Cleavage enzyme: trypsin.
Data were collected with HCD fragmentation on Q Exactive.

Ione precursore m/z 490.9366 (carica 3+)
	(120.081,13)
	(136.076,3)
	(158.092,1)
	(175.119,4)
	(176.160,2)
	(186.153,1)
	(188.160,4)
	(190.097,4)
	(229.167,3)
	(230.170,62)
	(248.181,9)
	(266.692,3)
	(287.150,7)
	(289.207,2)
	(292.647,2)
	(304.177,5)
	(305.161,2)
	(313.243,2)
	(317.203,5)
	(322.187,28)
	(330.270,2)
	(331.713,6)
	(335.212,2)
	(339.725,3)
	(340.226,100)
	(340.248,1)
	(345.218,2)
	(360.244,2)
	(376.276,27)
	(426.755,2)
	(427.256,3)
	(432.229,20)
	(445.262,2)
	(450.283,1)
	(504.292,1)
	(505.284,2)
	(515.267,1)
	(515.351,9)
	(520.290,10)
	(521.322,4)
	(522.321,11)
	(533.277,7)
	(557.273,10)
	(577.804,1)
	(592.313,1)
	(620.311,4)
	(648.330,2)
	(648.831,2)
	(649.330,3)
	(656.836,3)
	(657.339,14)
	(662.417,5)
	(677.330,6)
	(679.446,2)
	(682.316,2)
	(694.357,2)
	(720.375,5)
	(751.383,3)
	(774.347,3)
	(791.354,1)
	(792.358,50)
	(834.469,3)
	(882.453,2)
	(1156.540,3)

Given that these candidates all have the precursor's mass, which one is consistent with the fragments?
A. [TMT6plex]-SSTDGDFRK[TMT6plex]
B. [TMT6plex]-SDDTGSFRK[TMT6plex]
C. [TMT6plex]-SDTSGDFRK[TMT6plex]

Answer: C
Matched b and y fragment ions: 10 for A, 9 for B and 12 for C.

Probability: 0.99
Peak annotations:
- imm. F, 120.081
- tag ion, 230.170
- y_2^2, 266.692
- a_1, 289.207
- FR internal, 304.177
- b_1, 317.203
- y_3-NH3^2, 331.713
- y_3^2, 340.226
- y_1, 376.276
- b_2, 432.229
- a_3, 505.284
- b_3-H2O, 515.267
- y_2-NH3, 515.351
- y_7^2, 520.290
- b_3, 533.277
- y_8^2, 577.804
- a_4, 592.313
- b_4, 620.311
- y_3-NH3, 662.417
- b_5, 677.330
- y_3, 679.446
- b_6-H2O, 774.347
- b_6, 792.358
- y_5-NH3, 834.469